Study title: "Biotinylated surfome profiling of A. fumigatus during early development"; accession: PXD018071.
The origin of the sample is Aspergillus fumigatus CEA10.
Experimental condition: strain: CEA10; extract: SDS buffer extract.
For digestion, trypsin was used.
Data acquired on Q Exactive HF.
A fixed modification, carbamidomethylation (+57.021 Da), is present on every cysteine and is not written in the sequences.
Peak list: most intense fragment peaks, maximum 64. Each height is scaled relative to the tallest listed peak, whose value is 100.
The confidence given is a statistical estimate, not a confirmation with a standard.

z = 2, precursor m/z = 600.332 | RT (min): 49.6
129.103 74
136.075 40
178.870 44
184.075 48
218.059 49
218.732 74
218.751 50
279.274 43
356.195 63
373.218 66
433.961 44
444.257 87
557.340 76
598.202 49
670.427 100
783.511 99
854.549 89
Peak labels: 373.218 [y3] | 444.257 [y4] | 557.340 [y5] | 670.427 [y6] | 783.511 [y7] | 854.549 [y8] | 218.059 [b2] | 356.195 [y3-NH3]
Plausible peptides:
1. GCQALILAPTR [99%]
Modified residues: only the fixed ones
Calculated monoisotopic mass: 1198.6492 Da
Explained intensity: 57%
Backbone bonds with an ion: 7 of 10
From protein: ATP-dependent RNA helicase eIF4A (tif1, Q4WX43)
Protein positions: 93-103
Protein's organism: Aspergillus fumigatus
Neutral mass: 1198.649 Da